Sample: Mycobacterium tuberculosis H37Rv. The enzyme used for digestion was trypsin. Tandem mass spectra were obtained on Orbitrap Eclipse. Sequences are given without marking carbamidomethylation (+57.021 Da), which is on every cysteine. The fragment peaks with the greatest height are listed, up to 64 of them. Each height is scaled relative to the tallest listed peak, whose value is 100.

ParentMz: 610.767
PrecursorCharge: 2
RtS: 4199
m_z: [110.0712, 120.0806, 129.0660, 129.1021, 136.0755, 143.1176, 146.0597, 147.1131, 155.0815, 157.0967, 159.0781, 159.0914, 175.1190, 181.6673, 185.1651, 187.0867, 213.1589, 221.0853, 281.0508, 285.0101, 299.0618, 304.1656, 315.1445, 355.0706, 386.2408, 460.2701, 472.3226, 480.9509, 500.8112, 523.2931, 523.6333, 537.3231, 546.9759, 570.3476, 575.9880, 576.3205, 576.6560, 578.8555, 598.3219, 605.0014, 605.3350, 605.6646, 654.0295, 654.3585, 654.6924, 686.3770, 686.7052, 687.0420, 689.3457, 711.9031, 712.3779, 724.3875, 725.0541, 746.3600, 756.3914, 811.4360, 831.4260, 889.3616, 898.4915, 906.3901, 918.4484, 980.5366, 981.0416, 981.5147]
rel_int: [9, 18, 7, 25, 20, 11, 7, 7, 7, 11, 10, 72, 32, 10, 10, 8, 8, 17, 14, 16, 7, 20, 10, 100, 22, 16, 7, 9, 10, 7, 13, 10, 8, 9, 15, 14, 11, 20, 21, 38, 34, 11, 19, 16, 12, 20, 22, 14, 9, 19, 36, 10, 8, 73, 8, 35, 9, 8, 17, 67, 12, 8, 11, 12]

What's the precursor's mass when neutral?
Multiplying (m/z − 1.00728) by 2 gives a neutral mass of 1219.519 Da.

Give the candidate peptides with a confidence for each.
GAWCGNDVWR
Certainty: firm

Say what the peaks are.
746.3600 y6, 159.0914 W immonium, 906.3901 y7, 175.1190 y1, 460.2701 y3, 315.1445 b3, 689.3457 y5, 889.3616 y7-NH3, 129.0660 b2

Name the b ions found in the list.
b2 and b3.

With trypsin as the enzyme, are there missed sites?
None present.